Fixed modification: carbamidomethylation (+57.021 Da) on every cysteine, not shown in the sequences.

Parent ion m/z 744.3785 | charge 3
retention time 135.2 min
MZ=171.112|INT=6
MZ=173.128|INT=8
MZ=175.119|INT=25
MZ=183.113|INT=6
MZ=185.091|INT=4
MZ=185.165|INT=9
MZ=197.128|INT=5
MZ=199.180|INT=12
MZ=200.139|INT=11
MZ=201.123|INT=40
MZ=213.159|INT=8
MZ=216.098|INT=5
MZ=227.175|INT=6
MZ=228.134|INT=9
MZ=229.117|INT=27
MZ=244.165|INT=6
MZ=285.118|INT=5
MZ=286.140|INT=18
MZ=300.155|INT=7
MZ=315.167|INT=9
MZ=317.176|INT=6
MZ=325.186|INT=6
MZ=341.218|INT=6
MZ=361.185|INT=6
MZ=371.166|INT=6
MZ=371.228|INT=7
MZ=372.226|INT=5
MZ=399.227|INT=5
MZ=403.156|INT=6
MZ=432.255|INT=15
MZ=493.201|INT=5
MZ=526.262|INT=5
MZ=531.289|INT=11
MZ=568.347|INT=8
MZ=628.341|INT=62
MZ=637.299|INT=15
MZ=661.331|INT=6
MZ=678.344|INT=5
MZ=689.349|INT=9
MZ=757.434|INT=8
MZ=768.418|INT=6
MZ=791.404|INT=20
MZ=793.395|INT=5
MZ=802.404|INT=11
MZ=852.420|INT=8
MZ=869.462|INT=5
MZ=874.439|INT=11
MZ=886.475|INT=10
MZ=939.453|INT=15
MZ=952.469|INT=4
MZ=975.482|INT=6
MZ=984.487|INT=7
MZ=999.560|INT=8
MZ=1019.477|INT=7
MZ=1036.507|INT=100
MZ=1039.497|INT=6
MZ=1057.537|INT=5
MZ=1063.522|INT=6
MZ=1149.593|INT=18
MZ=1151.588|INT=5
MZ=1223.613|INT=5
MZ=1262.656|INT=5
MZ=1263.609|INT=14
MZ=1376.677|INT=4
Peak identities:
- y1, 175.119
- a2, 201.123
- b2, 229.117
- GIE internal, 300.155
- SIN internal, 315.167
- y6, 689.349
- b16-H2O^2, 791.404
- b10-NH3, 1019.477
- b10, 1036.507
- b11, 1149.593
- b12, 1263.609
Proposed peptide: N[Deamidated]LTGTARYASINAHAGIEQSR, probability 50%; alternatively anything else, probability 50%

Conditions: The sample was prepared from Schistosoma mansoni. Experimental condition: material: male head; time: adult, 45 days after mouse infection; sex: male. Proteins were subjected to digestion with trypsin.